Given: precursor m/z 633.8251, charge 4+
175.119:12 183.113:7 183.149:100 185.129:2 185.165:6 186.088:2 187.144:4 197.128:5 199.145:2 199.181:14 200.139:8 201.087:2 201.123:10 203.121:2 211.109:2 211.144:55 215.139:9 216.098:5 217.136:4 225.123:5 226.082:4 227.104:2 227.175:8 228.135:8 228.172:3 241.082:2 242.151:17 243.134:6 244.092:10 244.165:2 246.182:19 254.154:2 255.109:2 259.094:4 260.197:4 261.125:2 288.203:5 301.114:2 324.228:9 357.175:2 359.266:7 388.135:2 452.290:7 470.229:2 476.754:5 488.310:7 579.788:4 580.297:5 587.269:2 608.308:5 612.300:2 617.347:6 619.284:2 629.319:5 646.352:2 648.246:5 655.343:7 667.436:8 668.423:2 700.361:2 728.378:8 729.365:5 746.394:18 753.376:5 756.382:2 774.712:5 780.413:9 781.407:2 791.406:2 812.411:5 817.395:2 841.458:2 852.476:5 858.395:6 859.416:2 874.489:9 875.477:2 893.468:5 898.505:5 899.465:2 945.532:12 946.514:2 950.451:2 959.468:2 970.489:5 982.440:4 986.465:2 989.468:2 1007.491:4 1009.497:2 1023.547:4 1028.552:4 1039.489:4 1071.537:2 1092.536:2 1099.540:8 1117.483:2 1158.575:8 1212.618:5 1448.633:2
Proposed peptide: PLLQVSRQEEEM(ox)MAKEEELVK, 50% or PLLQVSRQEEEMM(ox)AKEEELVK, 45%
Localization is not certain.
Source protein: Myosin-9 (MYH9, P35579); Location: 836-856; Neutral mass: 2531.271 Da
Peak assignments under the best match:
246.182,y2
359.266,y3
488.310,y4
617.347,y5
746.394,y6
874.489,y7
945.532,y8
612.300,y10^2+
774.712,y19^3+
812.411,y20^3+
211.144,b2
324.228,b3
452.290,b4
655.343,b11^2+
228.172,y2-H2O
728.378,y6-H2O
729.365,y6-NH3
183.149,a2
629.319,parent-H2O^4+
199.181,internal LL-CO
200.139,internal AK
215.139,internal EL-CO
225.123,internal EL-H2O
227.175,internal LL
228.135,internal QV
241.082,internal EE-H2O
242.151,internal LQ
243.134,internal EL
259.094,internal EE
388.135,internal EEE

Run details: The sample material stems from Homo sapiens. Sample conditions: material: cell line; strain: COV318. For digestion, trypsin was used. MS2 fragmentation method: HCD.